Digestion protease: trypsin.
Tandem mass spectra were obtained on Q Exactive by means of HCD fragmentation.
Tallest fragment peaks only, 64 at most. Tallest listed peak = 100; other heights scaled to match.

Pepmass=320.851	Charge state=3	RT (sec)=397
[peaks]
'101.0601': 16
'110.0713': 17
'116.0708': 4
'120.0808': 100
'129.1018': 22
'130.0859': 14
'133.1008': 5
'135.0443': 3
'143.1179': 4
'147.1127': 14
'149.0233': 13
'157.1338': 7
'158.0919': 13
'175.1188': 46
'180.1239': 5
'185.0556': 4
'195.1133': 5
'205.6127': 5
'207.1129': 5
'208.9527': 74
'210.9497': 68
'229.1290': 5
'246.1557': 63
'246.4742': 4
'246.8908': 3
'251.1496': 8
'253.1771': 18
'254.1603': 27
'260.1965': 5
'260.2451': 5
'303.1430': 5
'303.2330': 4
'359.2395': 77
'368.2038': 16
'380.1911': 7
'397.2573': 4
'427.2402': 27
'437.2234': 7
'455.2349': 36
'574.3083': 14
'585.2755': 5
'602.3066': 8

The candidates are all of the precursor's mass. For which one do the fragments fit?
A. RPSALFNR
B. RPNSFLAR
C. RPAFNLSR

Answer: B
b and y ions matched: 2 for A, 8 for B and 2 for C.

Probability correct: 0.99
Assigned peaks: 120.0808: Imm-F; 158.0919: y1-NH3; 175.1188: y1; 180.1239: y3 2+; 229.1290: y2-NH3; 246.1557: y2; 254.1603: b2; 359.2395: y3; 368.2038: b3; 427.2402: a4; 437.2234: b4-H2O; 455.2349: b4; 574.3083: a5; 585.2755: b5-NH3; 602.3066: b5